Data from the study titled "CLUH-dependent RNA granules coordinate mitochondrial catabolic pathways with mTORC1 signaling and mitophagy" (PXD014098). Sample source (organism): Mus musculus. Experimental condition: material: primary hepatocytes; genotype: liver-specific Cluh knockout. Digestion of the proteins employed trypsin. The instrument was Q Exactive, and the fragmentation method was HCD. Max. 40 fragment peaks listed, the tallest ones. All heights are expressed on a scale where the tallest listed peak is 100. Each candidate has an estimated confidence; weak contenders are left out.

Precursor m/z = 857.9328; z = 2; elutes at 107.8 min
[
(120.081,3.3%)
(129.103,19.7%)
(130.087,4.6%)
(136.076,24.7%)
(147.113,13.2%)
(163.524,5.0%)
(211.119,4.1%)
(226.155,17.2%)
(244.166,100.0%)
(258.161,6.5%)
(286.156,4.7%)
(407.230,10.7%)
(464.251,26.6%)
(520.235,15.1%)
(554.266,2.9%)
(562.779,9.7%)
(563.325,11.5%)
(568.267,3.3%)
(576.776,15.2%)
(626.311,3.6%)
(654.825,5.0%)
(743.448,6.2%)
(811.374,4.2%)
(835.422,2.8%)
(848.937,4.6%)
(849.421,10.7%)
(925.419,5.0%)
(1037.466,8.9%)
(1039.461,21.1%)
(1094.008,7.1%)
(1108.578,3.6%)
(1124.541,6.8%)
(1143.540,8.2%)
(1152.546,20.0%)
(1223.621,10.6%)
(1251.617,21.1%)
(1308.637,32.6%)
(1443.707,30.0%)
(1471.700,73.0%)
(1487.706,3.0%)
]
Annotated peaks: y1 +K 147.113, y2 +P 244.166, y3 +Y 407.230, y4 +G 464.251, y5 +V 563.325, y10 1108.578, b7 811.374, b8 +N 925.419, b9 +N 1039.461, b9^2 520.235, b10 +I 1152.546, b10^2 576.776, b11 +V 1251.617, b11^2 626.311, b12 +G 1308.637, b12^2 654.825, b13 +Y 1471.700, y1-H2O 129.103, y1-NH3 130.087, y2-H2O 226.155, b2-NH3 211.119, b10-NH3^2 568.267, a11 1223.621, a13 1443.707, p-NH3^2 849.421, imm(F) 120.081, imm(Y) 136.076
Peptide: ARESYGFNNIVGYPK (almost certain)
Modifications: none; Elemental formula: C78H115N21O23; Theoretical neutral mass: 1713.8475 Da; Mass error: +2.1 ppm; Cleavages seen: 9 of 14; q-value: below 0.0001; From protein: Dimethylglycine dehydrogenase, mitochondrial (Dmgdh, Q9DBT9); Location: 438-452; Organism: Mus musculus; Residues whose order the peaks leave open: A1-Y5, G6-F7